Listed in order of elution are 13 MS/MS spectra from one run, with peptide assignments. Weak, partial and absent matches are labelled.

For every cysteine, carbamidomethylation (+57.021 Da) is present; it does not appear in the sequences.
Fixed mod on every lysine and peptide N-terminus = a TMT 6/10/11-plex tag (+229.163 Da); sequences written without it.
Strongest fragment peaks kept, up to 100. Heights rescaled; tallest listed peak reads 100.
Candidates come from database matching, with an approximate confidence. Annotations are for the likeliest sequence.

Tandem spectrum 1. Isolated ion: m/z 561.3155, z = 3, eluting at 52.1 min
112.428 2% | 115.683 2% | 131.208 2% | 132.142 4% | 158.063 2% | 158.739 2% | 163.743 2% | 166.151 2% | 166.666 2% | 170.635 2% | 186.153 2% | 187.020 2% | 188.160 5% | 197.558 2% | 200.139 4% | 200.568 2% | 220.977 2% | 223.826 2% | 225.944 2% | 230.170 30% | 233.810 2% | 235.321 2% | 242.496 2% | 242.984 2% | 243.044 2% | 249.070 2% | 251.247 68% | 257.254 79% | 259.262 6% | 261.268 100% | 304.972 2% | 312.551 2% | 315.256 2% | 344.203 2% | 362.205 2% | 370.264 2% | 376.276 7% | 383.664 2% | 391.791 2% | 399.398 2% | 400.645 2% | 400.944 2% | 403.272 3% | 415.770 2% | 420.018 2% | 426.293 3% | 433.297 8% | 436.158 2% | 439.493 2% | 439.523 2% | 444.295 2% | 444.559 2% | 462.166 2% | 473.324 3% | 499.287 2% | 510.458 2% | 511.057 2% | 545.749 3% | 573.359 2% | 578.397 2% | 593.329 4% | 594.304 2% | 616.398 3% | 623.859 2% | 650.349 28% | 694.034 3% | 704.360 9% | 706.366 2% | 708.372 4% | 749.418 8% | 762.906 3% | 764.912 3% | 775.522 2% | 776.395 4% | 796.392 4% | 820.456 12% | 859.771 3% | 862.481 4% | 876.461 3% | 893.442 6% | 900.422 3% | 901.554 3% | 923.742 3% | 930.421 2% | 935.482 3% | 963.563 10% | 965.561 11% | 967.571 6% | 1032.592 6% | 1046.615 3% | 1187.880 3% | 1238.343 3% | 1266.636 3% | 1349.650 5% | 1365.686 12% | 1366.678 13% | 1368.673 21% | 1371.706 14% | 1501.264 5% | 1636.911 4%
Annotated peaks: 376.276: y1, 433.297: y2, 593.329: y3, 650.349: y4, 749.418: y5, 820.456: y6, 935.482: y7, 862.481: b3, 1032.592: b5, 362.205: a1, 230.170: cleaved tag
Plausible peptides: {"CKDAVGCGK": 0.90}
Elemental formula: C62[13C]12H127N16[15N]3O20S2
Explained intensity: 17%
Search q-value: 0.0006

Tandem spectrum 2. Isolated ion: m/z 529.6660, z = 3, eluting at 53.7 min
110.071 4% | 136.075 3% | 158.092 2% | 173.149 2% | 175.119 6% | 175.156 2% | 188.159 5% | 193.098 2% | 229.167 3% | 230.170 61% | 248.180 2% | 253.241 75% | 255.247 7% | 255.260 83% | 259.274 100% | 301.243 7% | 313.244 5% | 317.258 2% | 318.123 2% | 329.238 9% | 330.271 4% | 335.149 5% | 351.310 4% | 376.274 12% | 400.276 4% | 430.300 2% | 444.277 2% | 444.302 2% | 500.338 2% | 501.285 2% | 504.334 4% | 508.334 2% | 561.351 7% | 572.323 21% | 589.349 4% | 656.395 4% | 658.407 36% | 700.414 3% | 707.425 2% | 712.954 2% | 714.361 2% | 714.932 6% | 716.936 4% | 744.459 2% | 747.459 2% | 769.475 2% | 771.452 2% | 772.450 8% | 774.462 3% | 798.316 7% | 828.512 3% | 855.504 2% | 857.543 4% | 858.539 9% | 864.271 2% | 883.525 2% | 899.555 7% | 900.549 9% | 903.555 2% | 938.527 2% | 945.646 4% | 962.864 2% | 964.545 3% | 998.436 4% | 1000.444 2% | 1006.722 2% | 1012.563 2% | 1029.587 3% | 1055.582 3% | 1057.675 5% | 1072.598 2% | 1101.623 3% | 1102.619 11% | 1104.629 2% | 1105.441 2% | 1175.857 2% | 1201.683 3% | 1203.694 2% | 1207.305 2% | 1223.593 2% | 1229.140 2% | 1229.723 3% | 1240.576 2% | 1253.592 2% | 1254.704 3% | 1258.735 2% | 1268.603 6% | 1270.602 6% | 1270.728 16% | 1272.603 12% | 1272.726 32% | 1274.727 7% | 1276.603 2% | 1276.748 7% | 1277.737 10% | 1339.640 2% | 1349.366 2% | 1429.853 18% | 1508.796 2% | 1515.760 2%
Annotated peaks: 376.274: y1, 504.334: y2, 561.351: y3, 658.407: y4, 508.334: y5²⁺, 1258.735: y8, 329.238: b1, 400.276: b2, 572.323: b4, 301.243: a1, 230.170: cleaved tag
Plausible peptides: {"VAGDKPGQK": 0.90}
Elemental formula: C62[13C]12H126N15[15N]3O19
Explained intensity: 21%
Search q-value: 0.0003

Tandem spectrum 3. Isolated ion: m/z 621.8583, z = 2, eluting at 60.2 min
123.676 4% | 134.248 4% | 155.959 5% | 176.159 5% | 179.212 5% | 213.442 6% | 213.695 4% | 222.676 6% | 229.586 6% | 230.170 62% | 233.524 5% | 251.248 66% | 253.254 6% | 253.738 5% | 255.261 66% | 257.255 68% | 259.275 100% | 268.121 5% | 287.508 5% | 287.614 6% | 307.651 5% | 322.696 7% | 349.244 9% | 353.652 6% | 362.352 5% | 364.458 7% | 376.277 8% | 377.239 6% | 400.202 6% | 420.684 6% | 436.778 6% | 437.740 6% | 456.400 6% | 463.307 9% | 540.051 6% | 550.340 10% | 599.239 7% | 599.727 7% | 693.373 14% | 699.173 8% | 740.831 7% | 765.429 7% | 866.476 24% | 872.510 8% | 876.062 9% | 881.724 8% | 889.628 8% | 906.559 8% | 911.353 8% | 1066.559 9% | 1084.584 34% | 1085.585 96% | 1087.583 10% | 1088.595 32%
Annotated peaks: 376.277: y1, 463.307: y2, 550.340: y3, 765.429: y5, 866.476: y6, 377.239: b1, 693.373: b4, 349.244: a1, 230.170: cleaved tag
Plausible peptides: {"FTSQSSK": 0.90}
Elemental formula: C49[13C]8H93N11[15N]2O17
Explained intensity: 18%
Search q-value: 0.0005

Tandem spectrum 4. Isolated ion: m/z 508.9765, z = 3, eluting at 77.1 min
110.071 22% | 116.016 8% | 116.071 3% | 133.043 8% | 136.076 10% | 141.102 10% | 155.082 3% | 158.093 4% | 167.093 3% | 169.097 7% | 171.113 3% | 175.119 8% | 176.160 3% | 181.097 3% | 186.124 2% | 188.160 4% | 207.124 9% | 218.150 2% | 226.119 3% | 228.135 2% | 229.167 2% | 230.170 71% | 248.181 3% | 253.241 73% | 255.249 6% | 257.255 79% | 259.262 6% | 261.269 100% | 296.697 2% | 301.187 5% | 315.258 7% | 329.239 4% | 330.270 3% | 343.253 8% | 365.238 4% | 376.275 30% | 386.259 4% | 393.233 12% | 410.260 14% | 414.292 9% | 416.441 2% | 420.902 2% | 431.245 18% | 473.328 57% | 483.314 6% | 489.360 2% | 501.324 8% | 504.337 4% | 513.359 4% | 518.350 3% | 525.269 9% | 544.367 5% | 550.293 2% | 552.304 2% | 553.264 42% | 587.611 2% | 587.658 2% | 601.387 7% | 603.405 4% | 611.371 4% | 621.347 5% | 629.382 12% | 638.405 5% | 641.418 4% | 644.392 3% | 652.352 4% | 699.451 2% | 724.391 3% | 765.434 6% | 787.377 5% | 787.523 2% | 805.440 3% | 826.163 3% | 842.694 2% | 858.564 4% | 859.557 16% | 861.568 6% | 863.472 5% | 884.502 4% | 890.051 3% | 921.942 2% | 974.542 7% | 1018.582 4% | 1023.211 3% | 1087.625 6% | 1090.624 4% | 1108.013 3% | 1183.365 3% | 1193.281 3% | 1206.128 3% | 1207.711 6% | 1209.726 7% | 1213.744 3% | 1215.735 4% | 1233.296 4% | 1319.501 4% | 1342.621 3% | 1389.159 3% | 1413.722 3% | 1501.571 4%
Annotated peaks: 376.275: y1, 473.328: y2, 544.367: y3, 641.418: y4, 343.253: b1, 414.292: b2, 501.324: b3, 629.382: b4, 884.502: b7, 483.314: b3-H2O, 611.371: b4-H2O, 315.258: a1, 601.387: a4, 230.170: cleaved tag
Plausible peptides: {"IASQPTGPAPK": 0.99}
Elemental formula: C63[13C]8H119N15[15N]2O19
Explained intensity: 25%
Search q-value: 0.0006

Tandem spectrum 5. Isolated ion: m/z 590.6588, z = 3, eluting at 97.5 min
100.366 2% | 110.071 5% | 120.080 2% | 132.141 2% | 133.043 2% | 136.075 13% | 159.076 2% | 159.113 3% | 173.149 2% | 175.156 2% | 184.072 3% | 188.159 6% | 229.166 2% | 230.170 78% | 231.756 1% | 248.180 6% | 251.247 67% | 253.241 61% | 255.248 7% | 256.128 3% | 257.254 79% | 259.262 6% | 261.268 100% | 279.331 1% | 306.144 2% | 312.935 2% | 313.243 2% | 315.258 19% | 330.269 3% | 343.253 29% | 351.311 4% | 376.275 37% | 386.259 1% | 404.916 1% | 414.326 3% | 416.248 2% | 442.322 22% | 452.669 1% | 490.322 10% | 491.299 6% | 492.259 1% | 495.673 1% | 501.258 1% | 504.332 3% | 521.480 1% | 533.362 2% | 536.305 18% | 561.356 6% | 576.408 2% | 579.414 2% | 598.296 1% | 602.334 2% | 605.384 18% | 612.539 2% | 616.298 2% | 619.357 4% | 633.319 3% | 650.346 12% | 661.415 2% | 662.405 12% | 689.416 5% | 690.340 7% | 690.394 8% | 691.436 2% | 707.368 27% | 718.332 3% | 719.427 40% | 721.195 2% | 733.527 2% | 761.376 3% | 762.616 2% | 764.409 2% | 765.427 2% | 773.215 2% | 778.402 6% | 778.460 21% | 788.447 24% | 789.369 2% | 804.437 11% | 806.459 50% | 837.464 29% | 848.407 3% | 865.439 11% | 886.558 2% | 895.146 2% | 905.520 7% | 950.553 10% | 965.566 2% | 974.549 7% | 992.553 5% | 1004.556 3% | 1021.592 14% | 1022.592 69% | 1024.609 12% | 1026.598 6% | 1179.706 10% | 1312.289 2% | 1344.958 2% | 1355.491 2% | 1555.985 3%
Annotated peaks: 376.275: y1, 536.305: y2, 650.346: y3, 707.368: y4, 778.402: y5, 865.439: y6, 343.253: b1, 442.322: b2, 605.384: b3, 662.405: b4, 719.427: b5, 806.459: b6, 905.520: b7, 992.553: b8, 633.319: y3-NH3, 690.340: y4-NH3, 761.376: y5-NH3, 848.407: y6-NH3, 788.447: b6-H2O, 974.549: b8-H2O, 315.258: a1, 414.326: a2, 691.436: a5, 778.460: a6, 133.043: imm C(cam), 136.075: imm Y, 230.170: cleaved tag
Plausible peptides: {"IVYGGSVSAGNCK": 0.99}
Elemental formula: C71[13C]8H130N18[15N]2O23S
Explained intensity: 43%
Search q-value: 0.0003

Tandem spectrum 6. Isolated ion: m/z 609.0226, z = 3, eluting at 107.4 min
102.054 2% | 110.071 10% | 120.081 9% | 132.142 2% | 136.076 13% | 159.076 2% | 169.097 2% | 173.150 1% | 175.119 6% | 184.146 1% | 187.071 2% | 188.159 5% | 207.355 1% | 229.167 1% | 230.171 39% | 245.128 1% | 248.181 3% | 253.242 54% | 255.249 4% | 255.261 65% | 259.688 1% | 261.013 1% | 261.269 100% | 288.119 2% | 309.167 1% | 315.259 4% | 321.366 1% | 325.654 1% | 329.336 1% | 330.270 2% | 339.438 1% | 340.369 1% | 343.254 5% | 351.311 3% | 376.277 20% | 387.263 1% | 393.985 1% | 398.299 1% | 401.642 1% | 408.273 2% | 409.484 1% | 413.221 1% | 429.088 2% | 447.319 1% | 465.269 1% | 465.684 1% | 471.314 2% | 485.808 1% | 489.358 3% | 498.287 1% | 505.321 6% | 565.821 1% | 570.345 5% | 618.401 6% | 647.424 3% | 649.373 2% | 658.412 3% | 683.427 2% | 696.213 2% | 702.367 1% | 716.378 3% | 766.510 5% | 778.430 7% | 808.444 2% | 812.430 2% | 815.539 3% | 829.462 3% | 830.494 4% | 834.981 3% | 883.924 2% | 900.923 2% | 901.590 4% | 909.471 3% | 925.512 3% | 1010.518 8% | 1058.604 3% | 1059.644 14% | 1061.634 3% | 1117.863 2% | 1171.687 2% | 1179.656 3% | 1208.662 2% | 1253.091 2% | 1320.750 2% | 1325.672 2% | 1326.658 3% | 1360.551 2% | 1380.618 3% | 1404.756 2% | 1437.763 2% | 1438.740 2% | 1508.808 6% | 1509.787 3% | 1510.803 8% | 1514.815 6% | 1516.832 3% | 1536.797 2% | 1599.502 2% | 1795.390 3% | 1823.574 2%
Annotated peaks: 376.277: y1, 505.321: y2, 618.401: y3, 778.430: y4, 909.471: y5, 1010.518: y6, 343.254: b1, 815.539: b3, 408.273: b3²⁺, 1320.750: b7, 716.378: b8-H2O²⁺, 315.259: a1, 102.054: imm E, 230.171: cleaved tag
Plausible peptides: {"LKDTMCLEK": 0.90}
Elemental formula: C71[13C]12H144N15[15N]3O22S2
Explained intensity: 20%
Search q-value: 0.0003

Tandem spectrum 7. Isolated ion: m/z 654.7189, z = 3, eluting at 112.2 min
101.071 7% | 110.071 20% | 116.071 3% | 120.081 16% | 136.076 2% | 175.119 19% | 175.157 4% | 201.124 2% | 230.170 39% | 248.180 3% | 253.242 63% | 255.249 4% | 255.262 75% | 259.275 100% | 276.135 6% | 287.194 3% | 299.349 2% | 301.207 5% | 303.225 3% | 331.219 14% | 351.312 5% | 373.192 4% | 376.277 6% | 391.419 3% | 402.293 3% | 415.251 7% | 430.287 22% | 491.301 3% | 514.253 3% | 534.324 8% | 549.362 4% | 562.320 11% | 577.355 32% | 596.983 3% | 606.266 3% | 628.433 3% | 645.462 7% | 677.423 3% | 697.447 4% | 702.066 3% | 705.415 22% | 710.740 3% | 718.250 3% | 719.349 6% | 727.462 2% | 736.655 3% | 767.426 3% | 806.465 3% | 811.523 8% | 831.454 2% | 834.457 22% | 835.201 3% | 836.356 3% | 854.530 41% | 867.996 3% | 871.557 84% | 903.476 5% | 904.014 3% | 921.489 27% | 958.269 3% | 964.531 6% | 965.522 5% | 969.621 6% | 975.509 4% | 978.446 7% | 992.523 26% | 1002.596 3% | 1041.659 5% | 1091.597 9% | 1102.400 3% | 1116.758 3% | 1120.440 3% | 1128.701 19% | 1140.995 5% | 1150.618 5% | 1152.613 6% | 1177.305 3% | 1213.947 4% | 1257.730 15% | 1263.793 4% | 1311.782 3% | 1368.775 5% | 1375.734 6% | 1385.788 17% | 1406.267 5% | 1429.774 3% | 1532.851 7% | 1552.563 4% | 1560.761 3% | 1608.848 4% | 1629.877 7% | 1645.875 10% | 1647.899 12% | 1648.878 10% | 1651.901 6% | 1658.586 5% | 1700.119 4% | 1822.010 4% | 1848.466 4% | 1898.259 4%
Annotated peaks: 175.119: y1, 645.462: y3, 871.557: y5, 1041.659: y7, 1128.701: y8, 1257.730: y9, 1385.788: y10, 1532.851: y11, 331.219: b1, 430.287: b2, 577.355: b3, 705.415: b4, 834.457: b5, 921.489: b6, 992.523: b7, 1091.597: b8, 628.433: y3-NH3, 854.530: y5-NH3, 1368.775: y10-NH3, 903.476: b6-H2O, 975.509: b7-NH3, 303.225: a1, 402.293: a2, 549.362: a3, 677.423: a4, 806.465: a5, 964.531: a7, 276.135: internal FQ, 697.447: internal PEIK, 101.071: imm Q, 120.081: imm F, 230.170: cleaved tag
Plausible peptides: {"TVFQESAVPEIKR": 0.99}
Elemental formula: C83[13C]8H150N20[15N]2O25
Explained intensity: 48%
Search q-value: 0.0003

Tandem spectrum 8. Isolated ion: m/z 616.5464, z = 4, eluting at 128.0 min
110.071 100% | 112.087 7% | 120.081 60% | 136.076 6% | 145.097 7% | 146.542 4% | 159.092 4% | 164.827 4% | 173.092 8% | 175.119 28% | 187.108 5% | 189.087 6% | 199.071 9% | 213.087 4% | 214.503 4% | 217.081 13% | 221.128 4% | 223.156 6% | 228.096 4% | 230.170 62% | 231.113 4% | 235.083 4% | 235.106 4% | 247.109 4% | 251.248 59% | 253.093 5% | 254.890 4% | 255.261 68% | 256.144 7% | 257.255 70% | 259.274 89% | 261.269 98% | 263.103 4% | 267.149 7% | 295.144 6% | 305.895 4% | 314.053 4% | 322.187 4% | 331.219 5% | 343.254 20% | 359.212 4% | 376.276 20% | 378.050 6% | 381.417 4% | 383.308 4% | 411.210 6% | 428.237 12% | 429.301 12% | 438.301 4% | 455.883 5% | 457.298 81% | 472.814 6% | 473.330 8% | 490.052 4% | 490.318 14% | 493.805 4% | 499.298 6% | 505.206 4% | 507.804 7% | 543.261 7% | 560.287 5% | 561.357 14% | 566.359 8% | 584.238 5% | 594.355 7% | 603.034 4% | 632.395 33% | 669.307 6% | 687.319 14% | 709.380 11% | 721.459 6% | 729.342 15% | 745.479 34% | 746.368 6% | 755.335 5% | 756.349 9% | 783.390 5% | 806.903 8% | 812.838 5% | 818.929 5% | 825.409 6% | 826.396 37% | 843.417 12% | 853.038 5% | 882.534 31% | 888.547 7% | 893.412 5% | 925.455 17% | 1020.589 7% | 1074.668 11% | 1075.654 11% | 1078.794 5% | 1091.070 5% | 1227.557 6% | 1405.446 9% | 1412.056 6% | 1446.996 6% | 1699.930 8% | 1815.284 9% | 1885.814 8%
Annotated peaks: 175.119: y1, 331.219: y2, 560.287: y4, 746.368: y5, 843.417: y6, 343.254: b1, 457.298: b2, 594.355: b3, 709.380: b4, 925.455: b6, 428.237: y3-NH3, 543.261: y4-NH3, 729.342: y5-NH3, 825.409: y6-H2O, 826.396: y6-NH3, 1227.557: y10-NH3, 687.319: y11-H2O²⁺, 429.301: a2, 566.359: a3, 669.307: internal PWDNR, 110.071: imm H, 112.087: imm R-NH3, 120.081: imm F, 159.092: imm W, 230.170: cleaved tag
Plausible peptides: {"LNHDTDFFTANDPWDNRR": 0.99}
Elemental formula: C105[13C]4H156N31[15N]O34
Explained intensity: 38%
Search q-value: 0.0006

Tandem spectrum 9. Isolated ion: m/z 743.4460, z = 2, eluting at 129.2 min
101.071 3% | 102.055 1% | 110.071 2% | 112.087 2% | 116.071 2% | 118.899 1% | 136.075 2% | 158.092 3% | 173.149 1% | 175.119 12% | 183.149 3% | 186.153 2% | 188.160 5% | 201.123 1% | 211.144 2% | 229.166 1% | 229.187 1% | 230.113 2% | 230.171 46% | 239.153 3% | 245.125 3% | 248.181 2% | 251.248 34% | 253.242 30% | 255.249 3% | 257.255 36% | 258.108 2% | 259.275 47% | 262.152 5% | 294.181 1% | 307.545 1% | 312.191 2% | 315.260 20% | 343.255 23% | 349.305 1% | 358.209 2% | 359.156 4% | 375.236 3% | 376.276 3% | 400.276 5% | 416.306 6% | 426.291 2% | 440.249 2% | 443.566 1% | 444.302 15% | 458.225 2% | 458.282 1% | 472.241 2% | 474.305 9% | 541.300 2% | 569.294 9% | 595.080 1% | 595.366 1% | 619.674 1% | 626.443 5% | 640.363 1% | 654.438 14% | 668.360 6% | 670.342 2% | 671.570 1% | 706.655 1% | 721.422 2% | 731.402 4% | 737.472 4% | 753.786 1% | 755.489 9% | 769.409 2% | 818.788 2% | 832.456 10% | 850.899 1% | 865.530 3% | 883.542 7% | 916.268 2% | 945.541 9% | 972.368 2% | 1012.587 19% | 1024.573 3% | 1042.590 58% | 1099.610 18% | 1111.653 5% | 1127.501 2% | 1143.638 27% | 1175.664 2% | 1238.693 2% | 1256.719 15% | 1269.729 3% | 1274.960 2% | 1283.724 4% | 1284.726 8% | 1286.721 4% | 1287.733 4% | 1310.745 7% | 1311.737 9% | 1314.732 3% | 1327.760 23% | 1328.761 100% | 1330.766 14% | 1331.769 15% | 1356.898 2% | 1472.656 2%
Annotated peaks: 175.119: y1, 262.152: y2, 375.236: y3, 474.305: y4, 731.402: y6, 832.456: y7, 945.541: y8, 1042.590: y9, 1143.638: y10, 343.255: b1, 444.302: b2, 654.438: b4, 755.489: b5, 883.542: b6, 1012.587: b7, 1111.653: b8, 158.092: y1-NH3, 245.125: y2-NH3, 358.209: y3-NH3, 1024.573: y9-H2O, 426.291: b2-H2O, 737.472: b5-H2O, 865.530: b6-H2O, 315.260: a1, 416.306: a2, 626.443: a4, 294.181: internal TPL-H2O, 312.191: internal TPL, 359.156: internal TQE, 440.249: internal PLTQ, 458.225: internal TQEV, 472.241: internal LTQE, 569.294: internal PLTQE, 668.360: internal PLTQEV, 101.071: imm Q, 102.055: imm E, 112.087: imm R-NH3, 230.171: cleaved tag
Plausible peptides: {"LTPLTQEVISR": 0.99}
Elemental formula: C63[13C]4H117N16[15N]O20
Explained intensity: 44%
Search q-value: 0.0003

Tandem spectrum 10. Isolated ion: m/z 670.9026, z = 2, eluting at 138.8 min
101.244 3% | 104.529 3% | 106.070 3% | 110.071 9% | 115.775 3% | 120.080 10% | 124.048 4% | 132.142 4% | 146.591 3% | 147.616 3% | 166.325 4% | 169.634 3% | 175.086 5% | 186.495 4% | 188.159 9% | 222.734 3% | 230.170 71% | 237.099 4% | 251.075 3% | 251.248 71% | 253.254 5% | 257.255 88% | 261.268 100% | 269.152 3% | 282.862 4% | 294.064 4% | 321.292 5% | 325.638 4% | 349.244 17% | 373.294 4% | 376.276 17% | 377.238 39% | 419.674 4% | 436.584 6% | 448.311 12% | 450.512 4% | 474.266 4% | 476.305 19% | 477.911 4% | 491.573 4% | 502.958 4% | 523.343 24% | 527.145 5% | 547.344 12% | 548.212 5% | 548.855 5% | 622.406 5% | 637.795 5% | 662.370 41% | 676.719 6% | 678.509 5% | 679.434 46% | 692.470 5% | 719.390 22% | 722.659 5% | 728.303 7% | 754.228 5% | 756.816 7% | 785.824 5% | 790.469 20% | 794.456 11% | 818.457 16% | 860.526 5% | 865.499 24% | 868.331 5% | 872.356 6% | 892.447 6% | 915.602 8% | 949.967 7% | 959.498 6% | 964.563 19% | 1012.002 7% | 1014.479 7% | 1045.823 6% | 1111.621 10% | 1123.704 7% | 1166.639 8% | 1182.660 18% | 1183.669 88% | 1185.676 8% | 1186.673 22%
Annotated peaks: 376.276: y1, 523.343: y2, 622.406: y3, 679.434: y4, 794.456: y5, 865.499: y6, 964.563: y7, 377.238: b1, 476.305: b2, 547.344: b3, 662.370: b4, 719.390: b5, 818.457: b6, 474.266: y7-NH3²⁺, 349.244: a1, 448.311: a2, 790.469: a6, 120.080: imm F, 230.170: cleaved tag
Plausible peptides: {"FVADGVFK": 0.99}
Elemental formula: C59[13C]8H103N11[15N]2O15
Explained intensity: 39%
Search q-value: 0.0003

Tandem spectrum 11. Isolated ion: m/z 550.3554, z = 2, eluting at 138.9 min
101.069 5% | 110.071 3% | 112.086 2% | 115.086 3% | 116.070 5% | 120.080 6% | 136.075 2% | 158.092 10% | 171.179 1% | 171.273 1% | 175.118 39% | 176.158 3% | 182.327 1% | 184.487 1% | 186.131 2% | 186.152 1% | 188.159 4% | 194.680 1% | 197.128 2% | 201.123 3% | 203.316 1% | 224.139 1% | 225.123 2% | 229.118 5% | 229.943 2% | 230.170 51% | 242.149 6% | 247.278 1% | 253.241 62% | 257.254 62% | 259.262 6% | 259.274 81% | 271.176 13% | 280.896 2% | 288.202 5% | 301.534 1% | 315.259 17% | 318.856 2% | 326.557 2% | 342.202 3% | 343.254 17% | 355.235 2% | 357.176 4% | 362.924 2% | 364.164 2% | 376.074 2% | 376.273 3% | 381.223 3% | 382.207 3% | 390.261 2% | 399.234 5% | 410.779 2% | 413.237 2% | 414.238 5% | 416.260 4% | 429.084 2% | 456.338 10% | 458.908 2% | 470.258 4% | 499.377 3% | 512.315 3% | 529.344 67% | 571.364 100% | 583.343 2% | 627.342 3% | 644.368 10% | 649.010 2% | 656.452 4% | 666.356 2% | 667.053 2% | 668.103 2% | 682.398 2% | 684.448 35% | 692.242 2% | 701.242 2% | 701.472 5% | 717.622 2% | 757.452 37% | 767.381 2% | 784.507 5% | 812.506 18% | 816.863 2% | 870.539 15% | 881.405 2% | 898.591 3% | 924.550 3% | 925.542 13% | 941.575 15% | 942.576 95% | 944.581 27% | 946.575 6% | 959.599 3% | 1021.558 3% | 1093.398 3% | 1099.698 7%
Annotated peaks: 175.118: y1, 288.202: y2, 416.260: y3, 529.344: y4, 644.368: y5, 757.452: y6, 343.254: b1, 456.338: b2, 571.364: b3, 684.448: b4, 812.506: b5, 158.092: y1-NH3, 271.176: y2-NH3, 399.234: y3-NH3, 512.315: y4-NH3, 627.342: y5-NH3, 315.259: a1, 656.452: a4, 784.507: a5, 1099.698: p, 342.202: internal IDL, 355.235: internal LQI, 357.176: internal DLQ, 470.258: internal IDLQ, 101.069: imm Q, 112.086: imm R-NH3, 230.170: cleaved tag
Plausible peptides: {"IIDLQIR": 0.65, "IIDIQLR": 0.30}
These differ only by I and L, which have the same mass.

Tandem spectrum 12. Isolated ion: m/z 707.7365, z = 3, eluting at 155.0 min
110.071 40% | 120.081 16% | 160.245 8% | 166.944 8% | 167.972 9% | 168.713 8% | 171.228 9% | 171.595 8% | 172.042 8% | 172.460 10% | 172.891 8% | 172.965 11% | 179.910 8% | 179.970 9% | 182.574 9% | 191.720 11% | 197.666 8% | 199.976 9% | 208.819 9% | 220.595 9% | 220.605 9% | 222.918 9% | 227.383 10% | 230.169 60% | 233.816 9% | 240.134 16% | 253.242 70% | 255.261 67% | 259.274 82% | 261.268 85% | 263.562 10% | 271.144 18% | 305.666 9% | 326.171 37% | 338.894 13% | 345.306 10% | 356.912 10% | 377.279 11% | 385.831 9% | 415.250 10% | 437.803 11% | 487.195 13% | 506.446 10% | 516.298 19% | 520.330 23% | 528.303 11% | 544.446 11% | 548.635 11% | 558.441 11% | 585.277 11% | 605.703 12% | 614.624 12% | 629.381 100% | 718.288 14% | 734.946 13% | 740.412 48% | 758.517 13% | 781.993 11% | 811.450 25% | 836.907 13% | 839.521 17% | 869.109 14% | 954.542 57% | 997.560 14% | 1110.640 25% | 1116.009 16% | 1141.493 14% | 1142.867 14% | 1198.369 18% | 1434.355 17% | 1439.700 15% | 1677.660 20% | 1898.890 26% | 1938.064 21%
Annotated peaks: 520.330: y3, 740.412: y5, 811.450: y6, 415.250: b2, 516.298: b3, 629.381: b4, 839.521: b6, 954.542: b7, 1110.640: b9, 326.171: internal PLD, 230.169: cleaved tag
Plausible peptides: {"NATLPLDVGTVAGYSGK": 0.99}
Elemental formula: C89[13C]8H159N21[15N]2O29
Explained intensity: 29%
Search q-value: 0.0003

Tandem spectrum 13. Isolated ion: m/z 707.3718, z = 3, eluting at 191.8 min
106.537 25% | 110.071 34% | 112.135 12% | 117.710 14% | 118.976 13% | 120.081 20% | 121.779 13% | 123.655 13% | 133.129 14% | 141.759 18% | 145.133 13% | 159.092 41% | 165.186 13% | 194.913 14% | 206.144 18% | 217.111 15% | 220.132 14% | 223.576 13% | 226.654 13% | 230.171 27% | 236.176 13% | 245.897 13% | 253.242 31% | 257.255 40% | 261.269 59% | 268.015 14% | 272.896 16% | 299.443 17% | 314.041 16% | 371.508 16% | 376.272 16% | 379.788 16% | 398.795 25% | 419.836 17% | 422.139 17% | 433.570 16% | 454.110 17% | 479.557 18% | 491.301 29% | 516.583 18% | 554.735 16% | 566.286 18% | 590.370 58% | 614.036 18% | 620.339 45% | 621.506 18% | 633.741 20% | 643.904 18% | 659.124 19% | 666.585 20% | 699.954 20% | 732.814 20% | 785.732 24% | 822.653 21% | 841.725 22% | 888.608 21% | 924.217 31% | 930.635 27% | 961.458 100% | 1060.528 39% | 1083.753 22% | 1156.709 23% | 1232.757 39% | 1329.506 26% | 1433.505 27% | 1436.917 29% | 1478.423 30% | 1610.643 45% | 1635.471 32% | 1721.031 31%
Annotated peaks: 376.272: y1, 491.301: y2, 590.370: y3, 620.339: b3, 961.458: b6, 1060.528: b7, 110.071: imm H, 120.081: imm F, 159.092: imm W, 230.171: cleaved tag
Plausible peptides: {"WGFPEDVWFHVDK": 0.99}
Elemental formula: C98[13C]8H144N20[15N]2O24
Explained intensity: 25%
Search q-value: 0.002

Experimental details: The biological material was derived from Mytilus galloprovincialis. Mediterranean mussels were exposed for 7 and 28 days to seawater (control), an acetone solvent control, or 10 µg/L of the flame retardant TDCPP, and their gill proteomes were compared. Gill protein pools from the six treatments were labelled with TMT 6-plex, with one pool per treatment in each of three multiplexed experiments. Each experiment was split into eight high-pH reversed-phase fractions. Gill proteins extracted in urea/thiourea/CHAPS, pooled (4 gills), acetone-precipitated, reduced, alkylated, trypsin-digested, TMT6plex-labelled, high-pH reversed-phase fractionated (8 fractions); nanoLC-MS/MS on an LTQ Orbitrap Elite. Sample details: run type: fraction series; material: gills; mixed conditions: control, solvent control (acetone) and TDCPP 10 µg/L at 7 and 28 days; extract: high pH reversed-phase peptide fraction; fraction: fraction 6. The peptides result from digestion with trypsin. Spectra from LTQ Orbitrap Elite.